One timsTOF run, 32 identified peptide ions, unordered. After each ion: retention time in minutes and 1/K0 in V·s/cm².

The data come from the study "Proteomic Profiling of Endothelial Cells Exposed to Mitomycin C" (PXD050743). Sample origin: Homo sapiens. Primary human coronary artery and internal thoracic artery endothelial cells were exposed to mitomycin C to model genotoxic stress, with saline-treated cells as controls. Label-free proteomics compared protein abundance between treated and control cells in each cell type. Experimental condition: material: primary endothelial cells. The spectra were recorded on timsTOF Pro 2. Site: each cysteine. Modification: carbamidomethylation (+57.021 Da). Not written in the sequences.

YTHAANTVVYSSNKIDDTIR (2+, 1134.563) RT 20.4 min; 1/K0 = 1.214
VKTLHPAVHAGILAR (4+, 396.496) RT 16.4 min; 1/K0 = 0.797
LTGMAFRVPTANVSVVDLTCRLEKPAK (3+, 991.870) RT 50.8 min; 1/K0 = 1.149
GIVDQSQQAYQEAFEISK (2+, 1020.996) RT 41.9 min; 1/K0 = 1.126
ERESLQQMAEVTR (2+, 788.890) RT 19.7 min; 1/K0 = 1.004
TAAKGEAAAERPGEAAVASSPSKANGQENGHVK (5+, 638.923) RT 8.3 min; 1/K0 = 0.927
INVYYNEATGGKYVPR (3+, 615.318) RT 24.4 min; 1/K0 = 0.900
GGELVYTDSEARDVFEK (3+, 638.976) RT 30.0 min; 1/K0 = 0.891
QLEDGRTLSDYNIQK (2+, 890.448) RT 19.9 min; 1/K0 = 1.095
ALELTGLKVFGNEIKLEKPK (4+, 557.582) RT 46.6 min; 1/K0 = 0.807
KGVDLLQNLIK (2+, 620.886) RT 45.4 min; 1/K0 = 0.942
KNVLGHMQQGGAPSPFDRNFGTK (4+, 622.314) RT 24.1 min; 1/K0 = 0.927
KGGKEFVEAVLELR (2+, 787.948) RT 40.7 min; 1/K0 = 1.019
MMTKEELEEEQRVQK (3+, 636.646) RT 12.5 min; 1/K0 = 0.878
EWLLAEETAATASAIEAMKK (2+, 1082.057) RT 57.8 min; 1/K0 = 1.299
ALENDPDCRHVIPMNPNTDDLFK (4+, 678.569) RT 38.2 min; 1/K0 = 0.976
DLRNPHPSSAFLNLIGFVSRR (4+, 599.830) RT 55.0 min; 1/K0 = 0.889
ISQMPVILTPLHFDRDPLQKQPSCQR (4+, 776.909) RT 48.1 min; 1/K0 = 0.991
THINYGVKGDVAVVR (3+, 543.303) RT 17.8 min; 1/K0 = 0.852
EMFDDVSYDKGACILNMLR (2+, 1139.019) RT 55.9 min; 1/K0 = 1.212
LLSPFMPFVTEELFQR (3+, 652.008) RT 63.2 min; 1/K0 = 0.851
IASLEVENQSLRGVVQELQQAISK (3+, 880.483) RT 60.8 min; 1/K0 = 1.069
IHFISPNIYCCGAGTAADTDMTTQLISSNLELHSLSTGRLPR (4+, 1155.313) RT 55.4 min; 1/K0 = 1.192
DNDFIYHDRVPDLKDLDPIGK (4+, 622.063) RT 46.9 min; 1/K0 = 0.858
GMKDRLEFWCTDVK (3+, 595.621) RT 33.3 min; 1/K0 = 0.824
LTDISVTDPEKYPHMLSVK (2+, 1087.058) RT 37.2 min; 1/K0 = 1.205
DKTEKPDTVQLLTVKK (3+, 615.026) RT 18.7 min; 1/K0 = 0.860
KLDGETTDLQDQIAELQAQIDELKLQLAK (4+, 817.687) RT 61.5 min; 1/K0 = 0.975
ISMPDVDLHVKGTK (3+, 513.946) RT 28.5 min; 1/K0 = 0.769
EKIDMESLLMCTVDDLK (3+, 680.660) RT 60.4 min; 1/K0 = 0.841
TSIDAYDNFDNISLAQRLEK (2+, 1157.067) RT 44.6 min; 1/K0 = 1.213
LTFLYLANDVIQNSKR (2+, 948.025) RT 55.0 min; 1/K0 = 1.188